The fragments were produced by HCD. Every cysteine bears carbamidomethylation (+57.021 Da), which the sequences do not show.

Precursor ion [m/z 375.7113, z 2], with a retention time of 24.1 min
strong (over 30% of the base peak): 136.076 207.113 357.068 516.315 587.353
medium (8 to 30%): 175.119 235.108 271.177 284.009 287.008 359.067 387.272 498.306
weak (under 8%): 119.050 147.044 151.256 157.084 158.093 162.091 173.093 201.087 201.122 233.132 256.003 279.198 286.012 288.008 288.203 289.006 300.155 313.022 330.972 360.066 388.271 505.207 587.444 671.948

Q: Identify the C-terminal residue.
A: It is arginine (R).

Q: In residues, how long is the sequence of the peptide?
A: Length: 6 residues.

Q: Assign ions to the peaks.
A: 175.119 is y(1); 288.203 is y(2); 387.272 is y(3); 516.315 is y(4); 587.353 is y(5); 235.108 is b(2); 158.093 is y(1)-NH3; 271.177 is y(2)-NH3; 498.306 is y(4)-H2O; 207.113 is a(2); 173.093 is int. AE-CO; 201.087 is int. AE; 300.155 is int. AEV; 136.076 is immonium Y

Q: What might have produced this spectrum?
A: YAEVLR [very strong, 99%]

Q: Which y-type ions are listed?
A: y1, y2, y3, y4 and y5.